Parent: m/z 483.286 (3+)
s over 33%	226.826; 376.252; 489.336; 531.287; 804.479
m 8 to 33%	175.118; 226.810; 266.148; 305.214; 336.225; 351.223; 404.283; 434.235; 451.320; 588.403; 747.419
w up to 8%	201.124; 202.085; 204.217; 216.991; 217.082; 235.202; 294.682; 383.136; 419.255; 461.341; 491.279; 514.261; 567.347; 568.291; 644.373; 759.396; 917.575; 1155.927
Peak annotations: {"531.287": "y5", "489.336": "b2", "804.479": "b5", "376.252": "b1", "588.403": "b3", "266.148": "y5^2+", "434.235": "y4", "305.214": "whole tag", "175.118": "y1", "217.082": "int TD", "759.396": "y7", "461.341": "a2", "644.373": "y6", "514.261": "y5-17", "201.124": "int VT"}
Candidate: [TMTpro]-AIVTDIPGTTR, probability 99%
PTMs: a TMTpro tag on the N-terminus
Molecular formula: C57[13C]7H111N15[15N]2O20
Measured neutral mass: 1446.836 Da

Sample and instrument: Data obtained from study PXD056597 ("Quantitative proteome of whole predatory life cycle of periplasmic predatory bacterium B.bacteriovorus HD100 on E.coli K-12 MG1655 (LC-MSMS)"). Organism of origin: Bdellovibrio bacteriovorus HD100. Recorded for this sample: strain: HD100 and K-12 MG1655; material: cell pellet; genotype: wild type; medium: Ca/HEPES buffer. The digest was prepared with trypsin. Note that the instrument was Orbitrap Fusion Lumos.